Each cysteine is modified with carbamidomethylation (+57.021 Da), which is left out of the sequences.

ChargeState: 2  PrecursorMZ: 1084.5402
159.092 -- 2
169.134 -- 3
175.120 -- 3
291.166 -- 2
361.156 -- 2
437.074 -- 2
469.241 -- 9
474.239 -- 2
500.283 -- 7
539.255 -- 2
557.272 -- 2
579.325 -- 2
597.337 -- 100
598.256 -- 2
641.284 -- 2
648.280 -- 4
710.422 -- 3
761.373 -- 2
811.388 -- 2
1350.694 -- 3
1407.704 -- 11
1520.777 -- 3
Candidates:
1. WTSCIIGPDDDVVIPPGAQK: strong
Formula: C96H150N24O31S; Matched intensity: 82%; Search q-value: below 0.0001; From protein: 5-carboxymethyl-2-hydroxymuconate delta-isomerase (Pden_2753, A1B5P3); Protein positions: 101-120
What each peak is:
mz,ion
159.09,W immonium
361.16,SCI internal
474.24,SCII internal
500.28,y5
597.34,y6
648.28,b5
710.42,y7
761.37,b6
1350.69,y13
1407.70,y14
1520.78,y15

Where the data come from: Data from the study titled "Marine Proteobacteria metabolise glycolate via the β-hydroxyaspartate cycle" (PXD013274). The sample was sourced from Paracoccus denitrificans PD1222. Recorded for this sample: strain: PD1222; material: cells; time: mid-exponential phase; extract: SDS lysate, tryptic peptides (SP3). Peptides were generated by digestion with trypsin. Acquired on Q Exactive.